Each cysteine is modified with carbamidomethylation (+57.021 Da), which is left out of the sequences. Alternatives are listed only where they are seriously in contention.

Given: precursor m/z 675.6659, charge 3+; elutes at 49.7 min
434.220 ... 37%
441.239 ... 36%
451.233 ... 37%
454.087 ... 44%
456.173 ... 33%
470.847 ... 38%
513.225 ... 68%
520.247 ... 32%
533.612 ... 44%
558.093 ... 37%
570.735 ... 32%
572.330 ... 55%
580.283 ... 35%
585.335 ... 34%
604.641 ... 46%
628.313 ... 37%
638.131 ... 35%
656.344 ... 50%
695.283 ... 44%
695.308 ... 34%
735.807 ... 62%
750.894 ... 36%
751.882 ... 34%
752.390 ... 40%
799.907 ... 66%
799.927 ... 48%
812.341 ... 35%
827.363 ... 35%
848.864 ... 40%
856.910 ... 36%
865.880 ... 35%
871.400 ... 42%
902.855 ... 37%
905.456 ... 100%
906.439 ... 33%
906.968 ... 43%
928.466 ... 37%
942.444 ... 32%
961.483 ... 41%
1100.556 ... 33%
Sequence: SQPDPGELTDLTAQHFIR
Probability: 60%
Other possibilities: anything else, probability 40%
Precursor neutral mass: 2023.976 Da
Assignments:
572.330 → y4
750.894 → y13(2+)
905.456 → y16(2+)

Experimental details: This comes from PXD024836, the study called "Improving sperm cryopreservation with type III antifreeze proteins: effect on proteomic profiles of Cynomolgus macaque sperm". Conditions of this sample: organism: Macaca fascicularis; material: sperm. Cleavage enzyme: trypsin. The peptides were measured on timsTOF Pro.